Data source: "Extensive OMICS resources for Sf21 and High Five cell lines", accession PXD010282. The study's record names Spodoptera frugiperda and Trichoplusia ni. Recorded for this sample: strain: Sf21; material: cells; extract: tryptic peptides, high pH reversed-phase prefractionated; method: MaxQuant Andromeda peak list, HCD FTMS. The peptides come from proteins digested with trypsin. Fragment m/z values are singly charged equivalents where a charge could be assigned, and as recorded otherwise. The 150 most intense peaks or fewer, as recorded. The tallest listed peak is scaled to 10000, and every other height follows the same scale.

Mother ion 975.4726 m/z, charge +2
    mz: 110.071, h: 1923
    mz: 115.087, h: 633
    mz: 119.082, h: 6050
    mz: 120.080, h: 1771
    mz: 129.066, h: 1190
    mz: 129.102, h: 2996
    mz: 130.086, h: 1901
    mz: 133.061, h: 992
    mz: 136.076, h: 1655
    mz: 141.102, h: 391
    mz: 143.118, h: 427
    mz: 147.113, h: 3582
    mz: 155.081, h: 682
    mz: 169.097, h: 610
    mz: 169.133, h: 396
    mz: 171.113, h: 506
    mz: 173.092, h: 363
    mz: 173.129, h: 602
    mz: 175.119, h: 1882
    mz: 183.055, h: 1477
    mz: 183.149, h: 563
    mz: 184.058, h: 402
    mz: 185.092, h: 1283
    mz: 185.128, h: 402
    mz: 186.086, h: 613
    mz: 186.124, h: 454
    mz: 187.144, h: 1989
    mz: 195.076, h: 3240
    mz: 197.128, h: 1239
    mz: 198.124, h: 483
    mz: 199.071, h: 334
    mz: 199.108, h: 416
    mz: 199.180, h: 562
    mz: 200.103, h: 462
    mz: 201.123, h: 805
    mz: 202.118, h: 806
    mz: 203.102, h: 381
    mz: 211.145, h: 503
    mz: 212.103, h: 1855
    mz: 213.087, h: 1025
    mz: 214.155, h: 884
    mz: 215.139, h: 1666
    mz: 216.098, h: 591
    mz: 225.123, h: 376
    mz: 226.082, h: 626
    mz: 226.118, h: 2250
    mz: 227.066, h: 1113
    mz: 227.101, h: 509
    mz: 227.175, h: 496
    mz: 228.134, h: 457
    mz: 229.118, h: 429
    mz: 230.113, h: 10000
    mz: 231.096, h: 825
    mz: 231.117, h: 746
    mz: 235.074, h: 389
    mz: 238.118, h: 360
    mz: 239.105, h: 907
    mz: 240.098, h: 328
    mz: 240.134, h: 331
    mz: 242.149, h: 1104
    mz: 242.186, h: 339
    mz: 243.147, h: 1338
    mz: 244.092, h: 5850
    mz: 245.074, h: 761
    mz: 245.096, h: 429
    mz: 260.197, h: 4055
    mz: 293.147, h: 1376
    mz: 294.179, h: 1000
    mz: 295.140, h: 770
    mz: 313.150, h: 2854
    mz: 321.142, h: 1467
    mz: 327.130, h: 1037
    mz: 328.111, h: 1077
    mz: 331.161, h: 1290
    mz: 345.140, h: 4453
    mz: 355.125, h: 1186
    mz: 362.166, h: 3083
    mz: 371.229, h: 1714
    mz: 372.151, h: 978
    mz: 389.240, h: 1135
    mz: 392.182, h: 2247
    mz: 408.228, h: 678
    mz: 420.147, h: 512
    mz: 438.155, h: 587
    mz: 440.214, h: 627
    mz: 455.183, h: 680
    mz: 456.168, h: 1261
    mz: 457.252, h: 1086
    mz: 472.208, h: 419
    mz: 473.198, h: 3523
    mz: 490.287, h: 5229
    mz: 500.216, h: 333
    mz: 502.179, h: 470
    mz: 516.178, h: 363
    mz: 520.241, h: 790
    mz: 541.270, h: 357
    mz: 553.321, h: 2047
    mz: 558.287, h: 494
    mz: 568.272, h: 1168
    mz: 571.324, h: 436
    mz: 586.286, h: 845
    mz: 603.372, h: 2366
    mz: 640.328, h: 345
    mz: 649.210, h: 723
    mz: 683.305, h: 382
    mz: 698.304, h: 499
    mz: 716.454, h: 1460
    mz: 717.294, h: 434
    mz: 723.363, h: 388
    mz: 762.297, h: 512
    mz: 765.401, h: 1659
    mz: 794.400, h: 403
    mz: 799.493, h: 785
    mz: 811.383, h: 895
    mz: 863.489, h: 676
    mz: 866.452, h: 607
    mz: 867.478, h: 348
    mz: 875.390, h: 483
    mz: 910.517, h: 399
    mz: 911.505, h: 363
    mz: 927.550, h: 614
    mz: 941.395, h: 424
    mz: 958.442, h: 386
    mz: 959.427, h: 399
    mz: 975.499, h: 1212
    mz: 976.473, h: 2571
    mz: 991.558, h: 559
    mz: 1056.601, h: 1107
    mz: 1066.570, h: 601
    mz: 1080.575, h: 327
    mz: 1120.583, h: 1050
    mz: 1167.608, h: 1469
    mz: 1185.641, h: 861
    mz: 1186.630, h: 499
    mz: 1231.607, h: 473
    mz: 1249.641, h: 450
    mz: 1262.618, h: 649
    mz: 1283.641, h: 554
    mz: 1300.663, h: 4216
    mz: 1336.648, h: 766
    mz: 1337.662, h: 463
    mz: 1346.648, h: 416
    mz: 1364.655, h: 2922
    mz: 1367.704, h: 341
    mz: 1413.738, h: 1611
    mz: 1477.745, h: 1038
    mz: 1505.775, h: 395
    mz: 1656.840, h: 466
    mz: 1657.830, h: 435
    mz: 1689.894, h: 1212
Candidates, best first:
* TQDQIDEEQM[+15.9949]LLTELK (near certain, 99%)
Mods: oxidation on M10
Formula: C81H136N20O33S
Theoretical neutral mass: 1948.9299 Da
Mass error: +0.4 ppm
Intensity explained: 41%
Backbone bonds with an ion: 14 of 15
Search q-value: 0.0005
Observed mass: 1948.931 Da
Assigned peaks: y1-H2O at 129.102; y1-NH3 at 130.086; y1 at 147.113; a2 at 202.118; b2-H2O at 212.103; b2-NH3 at 213.087; b2 at 230.113; b2 iso1 at 231.117; y2-H2O at 242.186; y2 at 260.197; b3-H2O at 327.130; b3-NH3 at 328.111; b3 at 345.140; y3-H2O at 371.229; int QDQ at 372.151; y3 at 389.240; b4-H2O at 455.183; b4-NH3 at 456.168; b4 at 473.198; y4 at 490.287; int DEEQ at 502.179; a5 at 558.287; b5-H2O at 568.272; b5 at 586.286; y5 at 603.372; b6-H2O at 683.305; y6 at 716.454; y13-H2O++ at 794.400; y7-CH4SO at 799.493; y7 at 863.489; y8-CH4SO at 927.550; y8 at 991.558; y9 at 1120.583; y10-CH4SO at 1185.641; y10 at 1249.641; y11-CH4SO at 1300.663; y11-H2O at 1346.648; y11 at 1364.655; y12-CH4SO at 1413.738; y12 at 1477.745; y14-CH4SO at 1656.840; y14-CH4SO iso1 at 1657.830